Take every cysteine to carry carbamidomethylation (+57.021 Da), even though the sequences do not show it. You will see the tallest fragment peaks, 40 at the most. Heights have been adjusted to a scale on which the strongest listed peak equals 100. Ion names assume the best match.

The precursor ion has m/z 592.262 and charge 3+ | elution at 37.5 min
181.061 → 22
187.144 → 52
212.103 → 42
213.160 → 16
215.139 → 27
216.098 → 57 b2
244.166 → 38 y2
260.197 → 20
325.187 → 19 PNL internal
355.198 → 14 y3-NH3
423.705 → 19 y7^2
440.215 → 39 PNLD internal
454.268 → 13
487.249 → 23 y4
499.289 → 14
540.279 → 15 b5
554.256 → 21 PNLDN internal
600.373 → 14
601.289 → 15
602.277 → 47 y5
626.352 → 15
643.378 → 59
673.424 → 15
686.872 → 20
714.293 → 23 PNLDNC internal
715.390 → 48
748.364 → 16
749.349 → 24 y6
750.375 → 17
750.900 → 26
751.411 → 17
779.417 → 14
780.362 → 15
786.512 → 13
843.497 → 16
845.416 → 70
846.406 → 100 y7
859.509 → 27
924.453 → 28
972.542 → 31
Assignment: SQPNLDNCPFN[Deamidated]DQPK - probable; or SQPNLDN[Deamidated]CPFNDQPK - outside chance
Positional isomers that this scan does not fully resolve.
Mods: deamidation on N11; Calculated monoisotopic mass: 1773.7628 Da; Intensity explained: 39%; Bonds covered: 7 of 14

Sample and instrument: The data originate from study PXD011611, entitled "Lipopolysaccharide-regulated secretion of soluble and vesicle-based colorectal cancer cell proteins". The origin of the sample is Homo sapiens. Experimental condition: health: colorectal cancer. The proteins were cleaved with trypsin. How were the spectra acquired? On Q Exactive, using HCD.